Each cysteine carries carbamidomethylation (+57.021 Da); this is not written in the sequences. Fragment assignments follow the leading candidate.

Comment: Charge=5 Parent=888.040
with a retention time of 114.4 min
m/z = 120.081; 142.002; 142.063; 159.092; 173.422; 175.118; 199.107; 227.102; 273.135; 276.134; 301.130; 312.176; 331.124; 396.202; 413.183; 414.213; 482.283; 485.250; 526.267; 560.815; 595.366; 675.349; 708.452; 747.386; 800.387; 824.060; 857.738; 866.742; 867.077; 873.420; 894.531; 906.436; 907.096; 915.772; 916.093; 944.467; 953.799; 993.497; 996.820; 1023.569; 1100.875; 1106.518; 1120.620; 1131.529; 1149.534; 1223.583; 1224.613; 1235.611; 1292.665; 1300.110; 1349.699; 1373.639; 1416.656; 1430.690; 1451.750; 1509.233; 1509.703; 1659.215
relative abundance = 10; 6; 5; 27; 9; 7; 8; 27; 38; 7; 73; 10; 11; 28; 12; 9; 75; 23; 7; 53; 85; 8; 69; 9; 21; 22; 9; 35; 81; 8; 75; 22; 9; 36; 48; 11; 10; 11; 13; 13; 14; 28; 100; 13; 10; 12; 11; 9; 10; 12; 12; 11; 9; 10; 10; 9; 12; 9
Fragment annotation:
1120.62  y9
595.37  y5
867.08  b23(3+) M+1
894.53  y7
482.28  y4
301.13  b2
708.45  y6
560.82  y9(2+)
273.14  a2
915.77  b24(3+)
866.74  b23(3+)
396.20  b3-H2O
159.09  W immonium
227.10  int. PE
485.25  b4
1023.57  y8
1349.70  y12
413.18  int. PEW
331.12  int. TGGD
993.50  b17(2+)
312.18  y2
120.08  F immonium
1292.67  y11
414.21  b3
199.11  int. PE-CO
675.35  y12(2+)
175.12  y1
526.27  int. PEWL
142.06  b2-H2O(2+)
Interpretation: HYIAIMAAARHQCSYLVGSHMAEFLQTGGDPEWLLGLHR
Reliability: fairly confident
PTMs: only the fixed ones
Formula: C198H299N57O54S3
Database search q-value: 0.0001
Source protein: Sestrin-2 (SESN2, P58004)
Protein's organism: Homo sapiens
Measured neutral mass: 4435.164 Da
Order not fixed by the main ion series: H1-Y2, I5-V17, G18-E23, L25-T27, G29-D30, G36-L37

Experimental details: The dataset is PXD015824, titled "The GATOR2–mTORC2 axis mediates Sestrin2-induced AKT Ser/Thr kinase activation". The material is from Homo sapiens. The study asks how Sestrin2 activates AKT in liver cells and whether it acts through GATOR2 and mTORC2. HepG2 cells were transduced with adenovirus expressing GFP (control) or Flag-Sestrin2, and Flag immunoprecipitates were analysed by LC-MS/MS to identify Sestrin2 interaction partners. Experimental condition: strain: HepG2; material: cell lysate; extract: anti-Flag pull-down; time: 24 h after adenovirus. Protease: trypsin. Acquired on Orbitrap Fusion with HCD.